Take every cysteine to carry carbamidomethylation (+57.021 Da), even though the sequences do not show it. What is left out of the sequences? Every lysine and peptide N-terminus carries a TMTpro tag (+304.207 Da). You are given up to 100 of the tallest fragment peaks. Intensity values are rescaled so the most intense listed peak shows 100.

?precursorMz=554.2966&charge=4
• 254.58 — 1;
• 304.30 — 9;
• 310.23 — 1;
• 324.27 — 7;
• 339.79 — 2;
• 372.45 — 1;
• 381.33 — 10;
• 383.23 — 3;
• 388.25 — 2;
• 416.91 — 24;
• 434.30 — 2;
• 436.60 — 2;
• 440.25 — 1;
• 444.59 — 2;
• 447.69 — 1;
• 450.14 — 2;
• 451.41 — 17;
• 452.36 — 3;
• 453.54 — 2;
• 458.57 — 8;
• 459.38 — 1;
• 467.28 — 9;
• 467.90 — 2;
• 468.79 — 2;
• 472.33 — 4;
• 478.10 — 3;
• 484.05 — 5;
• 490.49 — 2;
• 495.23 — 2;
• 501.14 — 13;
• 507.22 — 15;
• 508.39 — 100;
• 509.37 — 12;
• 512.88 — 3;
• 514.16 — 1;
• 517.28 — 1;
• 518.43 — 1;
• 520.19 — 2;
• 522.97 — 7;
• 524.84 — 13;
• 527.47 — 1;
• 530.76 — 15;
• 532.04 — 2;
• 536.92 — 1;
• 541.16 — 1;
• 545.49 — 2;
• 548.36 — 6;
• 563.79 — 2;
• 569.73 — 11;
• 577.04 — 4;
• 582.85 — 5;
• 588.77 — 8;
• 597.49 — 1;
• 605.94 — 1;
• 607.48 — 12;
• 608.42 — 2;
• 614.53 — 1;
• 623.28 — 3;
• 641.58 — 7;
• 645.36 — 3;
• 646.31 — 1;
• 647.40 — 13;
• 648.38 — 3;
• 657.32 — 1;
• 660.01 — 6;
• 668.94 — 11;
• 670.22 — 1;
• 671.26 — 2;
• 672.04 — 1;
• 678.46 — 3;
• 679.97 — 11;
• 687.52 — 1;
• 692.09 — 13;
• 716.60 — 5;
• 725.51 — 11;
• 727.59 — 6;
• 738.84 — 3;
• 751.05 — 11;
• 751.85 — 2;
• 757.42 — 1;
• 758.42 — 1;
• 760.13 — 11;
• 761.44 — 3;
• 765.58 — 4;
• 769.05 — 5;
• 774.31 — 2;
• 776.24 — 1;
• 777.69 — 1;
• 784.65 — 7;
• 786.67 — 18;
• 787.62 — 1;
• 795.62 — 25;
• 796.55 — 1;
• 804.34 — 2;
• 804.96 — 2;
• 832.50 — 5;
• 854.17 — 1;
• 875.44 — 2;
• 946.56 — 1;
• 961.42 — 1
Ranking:
* ENVNATENCISAVGK	high, 99%
Molecular formula: C80[13C]14H158N22[15N]4O32S
Monoisotopic mass: 2213.1607 Da
Precursor error: -1.5 ppm
Bonds covered: 12 of 14
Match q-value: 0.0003
Organism: Homo sapiens
Annotated peaks: y3²⁺ 304.30, b4²⁺ 381.33, b5²⁺ 416.91, y1 451.41, y1 isotope 452.36, y2 508.39, y2 isotope 509.37, b2 548.36, y8²⁺ 577.04, y3 607.48, y3 isotope 608.42, y9²⁺ 641.58, b3 647.40, b3 isotope 648.38, b9²⁺ 668.94, y4 678.46, y10²⁺ 692.09, b10²⁺ 725.51, y11²⁺ 727.59, b11-H2O²⁺ 760.13, b4 761.44, y5 765.58, y12²⁺ 784.65, b12-H2O²⁺ 795.62, b5 832.50

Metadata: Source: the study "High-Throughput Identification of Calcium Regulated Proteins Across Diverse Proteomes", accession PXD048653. The sample was prepared from Homo sapiens. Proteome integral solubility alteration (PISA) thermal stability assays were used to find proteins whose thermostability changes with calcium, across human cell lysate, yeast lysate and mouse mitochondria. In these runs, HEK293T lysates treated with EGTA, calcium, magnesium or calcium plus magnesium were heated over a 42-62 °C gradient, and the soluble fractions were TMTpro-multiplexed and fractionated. Experimental condition: strain: HEK293T; material: cell lysate, soluble fraction after heating; treatment: thermal gradient 42-62 °C (PISA); fraction: 2. The digesting enzyme was trypsin. The instrument was Orbitrap Eclipse, and the fragmentation method was CID. MS2 resolution: low (0.5 m/z tolerance).